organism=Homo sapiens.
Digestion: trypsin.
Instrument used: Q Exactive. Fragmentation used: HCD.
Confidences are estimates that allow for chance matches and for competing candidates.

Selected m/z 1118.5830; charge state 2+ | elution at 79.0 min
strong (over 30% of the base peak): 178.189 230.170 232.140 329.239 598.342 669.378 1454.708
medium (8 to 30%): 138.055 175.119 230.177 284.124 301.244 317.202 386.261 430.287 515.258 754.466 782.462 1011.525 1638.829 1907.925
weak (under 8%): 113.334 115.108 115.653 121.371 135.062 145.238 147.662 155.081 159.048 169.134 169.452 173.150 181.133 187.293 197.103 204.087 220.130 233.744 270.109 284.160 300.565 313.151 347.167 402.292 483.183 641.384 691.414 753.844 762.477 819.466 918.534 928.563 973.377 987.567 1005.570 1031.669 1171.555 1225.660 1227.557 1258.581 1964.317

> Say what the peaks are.
y1 +R (175.119), y2 +G (232.140), y3 +D (347.167), y5 +PA (515.258), y10 (1011.525), y11 +C(cam) (1171.555), y12 +S (1258.581), y14 +PV (1454.708), y16 +AL (1638.829), y19 +GPD (1907.925), b1 +(tmt)-V (329.239), b2 +G (386.261), b4 +PD (598.342), b5 +A (669.378), b6 +L (782.462), a1 (301.244), a5 (641.384), a6 (754.466), internal-GP (155.081), internal-GPD (270.109), internal-PDA (284.124), internal-PVS (284.160), internal-NTP (313.151), cleaved tag (230.170)

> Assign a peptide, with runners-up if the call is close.
- (tmt)-VGPDALPVSC(cam)PALNTPADGR - 0.99

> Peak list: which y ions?
y1, y2, y3, y5, y10, y11, y12, y14, y16 and y19.

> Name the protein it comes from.
Fibulin-7 (FBLN7, Q53RD9), residues 72 to 91.

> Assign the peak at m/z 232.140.
The identity of the m/z 232.140 peak is y2: the last 2 residues (GR), charge 1+.

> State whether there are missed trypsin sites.
No site was missed.